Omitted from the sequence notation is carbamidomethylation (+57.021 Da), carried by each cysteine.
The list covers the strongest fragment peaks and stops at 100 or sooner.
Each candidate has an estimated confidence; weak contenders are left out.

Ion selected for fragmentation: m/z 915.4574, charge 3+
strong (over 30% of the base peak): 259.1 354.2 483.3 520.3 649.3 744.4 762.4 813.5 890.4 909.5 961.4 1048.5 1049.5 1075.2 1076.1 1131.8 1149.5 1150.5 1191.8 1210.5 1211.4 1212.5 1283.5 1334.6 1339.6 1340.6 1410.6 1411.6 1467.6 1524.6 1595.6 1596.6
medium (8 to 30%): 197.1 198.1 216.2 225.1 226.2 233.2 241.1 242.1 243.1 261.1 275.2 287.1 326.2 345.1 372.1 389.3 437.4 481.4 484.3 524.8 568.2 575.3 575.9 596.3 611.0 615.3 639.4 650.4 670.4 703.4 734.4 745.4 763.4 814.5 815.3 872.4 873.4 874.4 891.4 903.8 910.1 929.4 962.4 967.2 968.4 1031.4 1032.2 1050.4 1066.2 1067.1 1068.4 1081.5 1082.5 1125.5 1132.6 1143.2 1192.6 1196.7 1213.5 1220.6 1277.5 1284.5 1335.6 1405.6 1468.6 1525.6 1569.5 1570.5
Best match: ELEE[-18.0106]ISERLEEAGGATSAQIEMNKK (about even, 60%); ELE[-18.0106]EISERLEEAGGATSAQIEMNKK (less likely, 20%)
Precursor neutral mass: 2743.350 Da
Interpreted peaks for the leading candidate: 225.1: b2-H2O, 243.1: b2, 275.2: y2, 372.1: b3, 389.3: y3, 481.4: y8^2+, 483.3: b4, 484.3: b4 iso1, 520.3: y4, 524.8: y9^2+, 568.2: a5, 575.3: y10^2+, 596.3: b5, 611.0: y11^2+, 639.4: y12^2+, 649.3: y5, 650.4: y5 iso1, 670.4: b11^2+, 703.4: y14^2+, 734.4: b13^2+, 762.4: y6, 763.4: y6 iso1, 872.4: y7-H2O or y24^3+, 873.4: y7-NH3, 874.4: y7-NH3 iso1, 890.4: y7, 891.4: y7 iso1, 909.5: prec-H2O^3+, 961.4: y8, 962.4: y8 iso1, 967.2: y18^2+, 968.4: b8, 1031.4: y19^2+ or y9-NH3, 1048.5: y9, 1049.5: y9 iso1, 1075.2: y20^2+, 1081.5: b9, 1082.5: b9 iso1, 1131.8: y21^2+, 1149.5: y10, 1150.5: y10 iso1, 1210.5: b10, 1211.4: b10 iso1, 1220.6: y11, 1277.5: y12, 1334.6: y13, 1335.6: y13 iso1, 1339.6: b11, 1340.6: b11 iso1, 1405.6: y14, 1410.6: b12, 1411.6: b12 iso1, 1467.6: b13, 1468.6: b13 iso1, 1524.6: b14, 1525.6: b14 iso1, 1595.6: b15, 1596.6: b15 iso1

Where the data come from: The sample under study is from Homo sapiens. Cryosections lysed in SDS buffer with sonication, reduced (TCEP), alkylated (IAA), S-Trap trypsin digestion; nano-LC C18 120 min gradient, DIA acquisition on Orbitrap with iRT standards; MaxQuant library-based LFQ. Conditions of this sample: material: skeletal muscle biopsy; clinical group: healthy (no neuromuscular disorder); extract: whole tissue protein lysate, tryptic digest. The peptides come from proteins digested with trypsin. These are HCD spectra acquired on Orbitrap Fusion Lumos. Fragment m/z values are accurate only to about 0.5.